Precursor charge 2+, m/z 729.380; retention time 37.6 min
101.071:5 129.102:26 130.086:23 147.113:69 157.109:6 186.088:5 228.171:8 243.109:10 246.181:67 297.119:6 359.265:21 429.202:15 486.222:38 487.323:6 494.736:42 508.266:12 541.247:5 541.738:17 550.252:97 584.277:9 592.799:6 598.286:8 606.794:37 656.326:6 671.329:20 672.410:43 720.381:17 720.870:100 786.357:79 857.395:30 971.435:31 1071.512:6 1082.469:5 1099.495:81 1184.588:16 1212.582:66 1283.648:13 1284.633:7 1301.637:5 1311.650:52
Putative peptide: RGFFYDANQLVK (prob. 0.99)
Mods: none
Molecular formula: C68H100N18O18
Theoretical neutral mass: 1456.7463 Da
Matched intensity: 93%
Bonds covered: 8 of 11
Measured neutral mass: 1456.745 Da
Stretches of unproven order: R1-F4
Ion assignments:
mz,ion
720.870,p-17^2
550.252,b9^2
1099.495,b9
786.357,b6
147.113,y1
246.181,y2
1212.582,b10
1311.650,b11
672.410,y6
486.222,b8^2
606.794,b10^2
971.435,b8
857.395,b7
129.102,y1-18
130.086,y1-17
359.265,y3
671.329,b5
720.381,p-18^2
541.738,b9-17^2
1184.588,a10
429.202,b7^2
1283.648,y11-18
508.266,b4
243.109,int NQ
228.171,y2-18
598.286,b10-17^2
1284.633,y11-17
656.326,b11^2
487.323,y4
1082.469,b9-17
101.071,imm Q
186.088,int AN
541.247,b9-18^2

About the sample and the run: The method of fragmentation was HCD. Sample: chemically synthesised peptides.